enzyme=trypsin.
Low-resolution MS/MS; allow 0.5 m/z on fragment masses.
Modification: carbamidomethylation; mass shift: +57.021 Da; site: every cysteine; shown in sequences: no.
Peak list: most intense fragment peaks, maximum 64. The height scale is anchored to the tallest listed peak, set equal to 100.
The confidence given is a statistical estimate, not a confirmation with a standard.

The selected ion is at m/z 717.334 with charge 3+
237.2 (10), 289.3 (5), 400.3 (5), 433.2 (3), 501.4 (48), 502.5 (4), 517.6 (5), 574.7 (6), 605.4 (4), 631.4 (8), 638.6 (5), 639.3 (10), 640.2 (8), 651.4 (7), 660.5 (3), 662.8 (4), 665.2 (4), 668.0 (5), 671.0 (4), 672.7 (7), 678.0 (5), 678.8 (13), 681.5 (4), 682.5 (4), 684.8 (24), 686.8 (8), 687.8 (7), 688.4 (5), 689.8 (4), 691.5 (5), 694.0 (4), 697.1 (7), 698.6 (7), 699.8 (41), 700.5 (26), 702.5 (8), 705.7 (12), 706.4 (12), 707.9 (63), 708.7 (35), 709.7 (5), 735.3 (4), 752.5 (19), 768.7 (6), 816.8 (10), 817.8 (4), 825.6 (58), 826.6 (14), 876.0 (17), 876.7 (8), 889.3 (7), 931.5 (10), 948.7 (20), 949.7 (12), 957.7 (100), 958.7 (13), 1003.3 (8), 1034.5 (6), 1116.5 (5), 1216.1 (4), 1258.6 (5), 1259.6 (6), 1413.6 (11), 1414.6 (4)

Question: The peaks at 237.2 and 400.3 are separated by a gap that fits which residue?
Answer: The difference is 163.1, which corresponds to tyrosine (Y), residue mass 163.1.

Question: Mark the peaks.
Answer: 289.3 [y3 +AAK]; 501.4 [y5 +PD]; 1116.5 [y11]; 699.8 [y14²⁺ +PGQ]; 876.0 [y17²⁺ +TNH]; 957.7 [y18²⁺ +Y]; 684.8 [y19³⁺ +H]; 237.2 [b2 +VH]; 400.3 [b3 +Y]; 752.5 [b6 +TNH]; 1034.5 [b9 +PGQ]; 631.4 [b11²⁺ +LN]; 931.5 [b17²⁺]; 948.7 [y18-H2O²⁺]; 678.8 [y19-H2O³⁺ or y19-NH3³⁺]; 816.8 [b15-H2O²⁺ or y16-H2O²⁺]; 825.6 [y16²⁺ or b15²⁺]

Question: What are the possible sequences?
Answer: VHYTNHPGQLNGDTDPDAAK
How sure: near certain, 99%

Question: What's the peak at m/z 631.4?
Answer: The m/z 631.4 peak is b11²⁺, meaning the first 11 residues (VHYTNHPGQLN), charge 2+.